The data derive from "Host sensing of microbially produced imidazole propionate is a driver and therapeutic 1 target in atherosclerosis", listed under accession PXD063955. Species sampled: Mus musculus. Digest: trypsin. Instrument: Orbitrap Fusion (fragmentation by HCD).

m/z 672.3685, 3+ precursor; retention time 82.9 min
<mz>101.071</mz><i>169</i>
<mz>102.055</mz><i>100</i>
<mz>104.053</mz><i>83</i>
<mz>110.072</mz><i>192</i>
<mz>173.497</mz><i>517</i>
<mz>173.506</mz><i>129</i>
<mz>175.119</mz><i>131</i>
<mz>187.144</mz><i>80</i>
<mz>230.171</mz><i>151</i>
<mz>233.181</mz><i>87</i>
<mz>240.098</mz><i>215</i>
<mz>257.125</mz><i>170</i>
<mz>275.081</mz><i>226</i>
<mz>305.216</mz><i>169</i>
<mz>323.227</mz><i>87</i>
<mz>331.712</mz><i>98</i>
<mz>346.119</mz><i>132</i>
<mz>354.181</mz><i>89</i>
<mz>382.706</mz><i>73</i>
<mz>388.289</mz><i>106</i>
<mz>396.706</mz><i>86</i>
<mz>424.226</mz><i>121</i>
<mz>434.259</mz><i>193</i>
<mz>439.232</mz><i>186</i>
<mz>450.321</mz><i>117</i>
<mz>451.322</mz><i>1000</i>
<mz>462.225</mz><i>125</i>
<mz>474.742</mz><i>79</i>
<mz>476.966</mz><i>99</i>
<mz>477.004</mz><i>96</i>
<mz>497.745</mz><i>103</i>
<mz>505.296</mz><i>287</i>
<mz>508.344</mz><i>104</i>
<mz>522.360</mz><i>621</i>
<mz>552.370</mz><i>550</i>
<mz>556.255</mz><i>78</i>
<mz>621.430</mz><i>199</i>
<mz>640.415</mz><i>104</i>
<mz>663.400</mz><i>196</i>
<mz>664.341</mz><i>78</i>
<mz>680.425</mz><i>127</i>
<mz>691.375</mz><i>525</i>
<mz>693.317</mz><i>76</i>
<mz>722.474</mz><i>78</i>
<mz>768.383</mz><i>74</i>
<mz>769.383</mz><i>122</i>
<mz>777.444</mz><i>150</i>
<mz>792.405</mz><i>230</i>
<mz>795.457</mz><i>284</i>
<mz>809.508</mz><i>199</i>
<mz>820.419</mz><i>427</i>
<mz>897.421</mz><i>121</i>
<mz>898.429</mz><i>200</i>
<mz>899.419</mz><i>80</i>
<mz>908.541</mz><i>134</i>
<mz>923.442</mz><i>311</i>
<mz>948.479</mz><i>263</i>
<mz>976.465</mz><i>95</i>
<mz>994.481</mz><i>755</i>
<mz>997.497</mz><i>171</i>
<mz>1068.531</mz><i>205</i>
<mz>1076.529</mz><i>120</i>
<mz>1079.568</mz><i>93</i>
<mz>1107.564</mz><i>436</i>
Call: TLSHPQQMALLDQTK(tmtpro) [99%]
PTMs: a TMTpro tag on K15
Elemental formula: C81[13C]7H148N22[15N]2O27S
Precursor error: -0.3 ppm
Intensity explained: 48%
Protein: Talin-1 (Tln1, P26039)
Species: Mus musculus
Residues whose order the peaks leave open: T1-H4, P5-Q6
Labelled peaks:
<mz>101.071</mz><i>169</i> = Imm-Q
<mz>102.055</mz><i>100</i> = ?
<mz>104.053</mz><i>83</i> = Imm-M
<mz>110.072</mz><i>192</i> = Imm-H
<mz>173.497</mz><i>517</i> = ?
<mz>173.506</mz><i>129</i> = ?
<mz>175.119</mz><i>131</i> = ?
<mz>187.144</mz><i>80</i> = a2
<mz>230.171</mz><i>151</i> = ?
<mz>233.181</mz><i>87</i> = ?
<mz>240.098</mz><i>215</i> = ?
<mz>257.125</mz><i>170</i> = int. QQ
<mz>275.081</mz><i>226</i> = ?
<mz>305.216</mz><i>169</i> = whole tag
<mz>323.227</mz><i>87</i> = ?
<mz>331.712</mz><i>98</i> = y3-H2O++
<mz>346.119</mz><i>132</i> = ?
<mz>354.181</mz><i>89</i> = int. PQQ
<mz>382.706</mz><i>73</i> = ?
<mz>388.289</mz><i>106</i> = ?
<mz>396.706</mz><i>86</i> = b7++
<mz>424.226</mz><i>121</i> = ?
<mz>434.259</mz><i>193</i> = ?
<mz>439.232</mz><i>186</i> = b4
<mz>450.321</mz><i>117</i> = ?
<mz>451.322</mz><i>1000</i> = y1
<mz>462.225</mz><i>125</i> = b8++
<mz>474.742</mz><i>79</i> = ?
<mz>476.966</mz><i>99</i> = ?
<mz>477.004</mz><i>96</i> = ?
<mz>497.745</mz><i>103</i> = b9++
<mz>505.296</mz><i>287</i> = ?
<mz>508.344</mz><i>104</i> = ?
<mz>522.360</mz><i>621</i> = ?
<mz>552.370</mz><i>550</i> = y2
<mz>556.255</mz><i>78</i> = int. PQQMA
<mz>621.430</mz><i>199</i> = ?
<mz>640.415</mz><i>104</i> = ?
<mz>663.400</mz><i>196</i> = y3-NH3
<mz>664.341</mz><i>78</i> = b6
<mz>680.425</mz><i>127</i> = y3
<mz>691.375</mz><i>525</i> = ?
<mz>693.317</mz><i>76</i> = ?
<mz>722.474</mz><i>78</i> = ?
<mz>768.383</mz><i>74</i> = ?
<mz>769.383</mz><i>122</i> = ?
<mz>777.444</mz><i>150</i> = y4-H2O
<mz>792.405</mz><i>230</i> = b7
<mz>795.457</mz><i>284</i> = y4
<mz>809.508</mz><i>199</i> = ?
<mz>820.419</mz><i>427</i> = ?
<mz>897.421</mz><i>121</i> = ?
<mz>898.429</mz><i>200</i> = ?
<mz>899.419</mz><i>80</i> = ?
<mz>908.541</mz><i>134</i> = y5
<mz>923.442</mz><i>311</i> = b8
<mz>948.479</mz><i>263</i> = ?
<mz>976.465</mz><i>95</i> = b9-H2O
<mz>994.481</mz><i>755</i> = b9
<mz>997.497</mz><i>171</i> = ?
<mz>1068.531</mz><i>205</i> = ?
<mz>1076.529</mz><i>120</i> = ?
<mz>1079.568</mz><i>93</i> = a10
<mz>1107.564</mz><i>436</i> = b10